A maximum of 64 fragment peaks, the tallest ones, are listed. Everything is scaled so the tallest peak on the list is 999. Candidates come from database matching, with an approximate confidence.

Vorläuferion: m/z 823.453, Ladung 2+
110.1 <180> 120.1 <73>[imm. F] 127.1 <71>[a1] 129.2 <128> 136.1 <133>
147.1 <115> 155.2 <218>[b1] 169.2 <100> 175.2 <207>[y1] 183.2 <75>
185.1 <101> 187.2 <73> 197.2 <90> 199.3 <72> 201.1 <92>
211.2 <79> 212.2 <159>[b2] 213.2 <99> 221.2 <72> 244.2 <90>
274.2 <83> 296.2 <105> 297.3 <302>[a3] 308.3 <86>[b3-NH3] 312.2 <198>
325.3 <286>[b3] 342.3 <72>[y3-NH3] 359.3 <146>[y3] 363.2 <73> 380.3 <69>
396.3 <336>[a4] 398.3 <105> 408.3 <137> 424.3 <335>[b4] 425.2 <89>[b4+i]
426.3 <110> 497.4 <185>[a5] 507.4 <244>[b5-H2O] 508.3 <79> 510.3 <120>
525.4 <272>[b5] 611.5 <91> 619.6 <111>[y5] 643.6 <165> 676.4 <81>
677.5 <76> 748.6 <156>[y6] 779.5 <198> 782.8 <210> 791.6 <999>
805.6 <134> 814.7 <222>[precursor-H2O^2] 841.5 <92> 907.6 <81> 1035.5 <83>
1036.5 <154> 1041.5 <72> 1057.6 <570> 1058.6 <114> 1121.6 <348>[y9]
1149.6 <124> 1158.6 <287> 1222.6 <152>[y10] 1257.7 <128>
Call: [Delta:H(2)C(2)]-KGIVTPEM[Oxidation]EFIAIR - 70%; none of these - 30%
Observed mass: 1644.891 Da

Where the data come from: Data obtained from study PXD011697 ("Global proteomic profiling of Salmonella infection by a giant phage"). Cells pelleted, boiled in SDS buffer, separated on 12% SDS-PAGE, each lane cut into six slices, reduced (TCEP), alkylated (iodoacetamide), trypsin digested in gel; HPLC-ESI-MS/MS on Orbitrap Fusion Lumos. Proteolysis: trypsin. Measurements were performed with Orbitrap Fusion Lumos as the instrument. Low-resolution MS/MS; allow 0.5 m/z on fragment masses.